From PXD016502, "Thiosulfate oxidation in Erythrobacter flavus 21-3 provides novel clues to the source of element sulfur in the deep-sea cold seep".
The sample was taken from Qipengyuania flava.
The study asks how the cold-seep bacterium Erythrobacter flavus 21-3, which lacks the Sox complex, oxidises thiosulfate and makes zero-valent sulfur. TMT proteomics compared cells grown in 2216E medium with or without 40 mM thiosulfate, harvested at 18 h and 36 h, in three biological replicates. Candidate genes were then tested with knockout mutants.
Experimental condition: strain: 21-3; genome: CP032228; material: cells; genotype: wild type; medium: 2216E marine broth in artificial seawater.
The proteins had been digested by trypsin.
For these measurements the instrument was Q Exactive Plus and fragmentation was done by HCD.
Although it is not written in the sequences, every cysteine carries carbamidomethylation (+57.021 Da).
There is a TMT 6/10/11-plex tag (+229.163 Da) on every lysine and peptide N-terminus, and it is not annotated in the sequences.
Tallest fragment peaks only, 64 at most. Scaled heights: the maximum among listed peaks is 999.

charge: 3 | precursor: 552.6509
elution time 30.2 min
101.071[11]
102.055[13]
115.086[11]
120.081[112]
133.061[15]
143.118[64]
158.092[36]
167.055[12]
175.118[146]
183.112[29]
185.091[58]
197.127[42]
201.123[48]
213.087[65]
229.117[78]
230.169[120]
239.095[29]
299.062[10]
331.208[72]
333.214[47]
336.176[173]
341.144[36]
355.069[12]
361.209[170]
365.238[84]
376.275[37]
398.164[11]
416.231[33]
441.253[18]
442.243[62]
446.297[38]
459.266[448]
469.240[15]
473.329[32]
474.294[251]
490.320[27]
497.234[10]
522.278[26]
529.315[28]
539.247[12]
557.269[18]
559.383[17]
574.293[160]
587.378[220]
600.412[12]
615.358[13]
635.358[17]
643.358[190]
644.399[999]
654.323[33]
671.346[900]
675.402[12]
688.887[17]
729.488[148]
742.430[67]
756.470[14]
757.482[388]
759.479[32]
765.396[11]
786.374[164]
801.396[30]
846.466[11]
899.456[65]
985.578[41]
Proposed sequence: MLLGIIDPDQGVR (confidence 99%)
PTMs: only the fixed ones; Elemental formula: C70[13C]4H127N18[15N]O21S; Intensity explained: 82%; Cleavages seen: 11 of 12; Neutral mass: 1654.931 Da
Annotation: immonium Q = 101.071; y1-NH3 = 158.092; y1 = 175.118; int. DP-CO = 185.091; int. ID-CO = 201.123; int. DP = 213.087; int. ID = 229.117; intact tag = 230.169; y3 = 331.208; a1 = 333.214; y6++ = 336.176; int. PDQ = 341.144; b1 = 361.209; int. PDQG = 398.164; y4-H2O = 441.253; y4-NH3 = 442.243; a2 = 446.297; y4 = 459.266; b2 = 474.294; int. PDQGV = 497.234; y5-NH3 = 557.269; a3 = 559.383; y5 = 574.293; b3 = 587.378; b4 = 644.399; y6-NH3 = 654.323; y6 = 671.346; a5 = 729.488; b5 = 757.482; y7 = 786.374; y8 = 899.456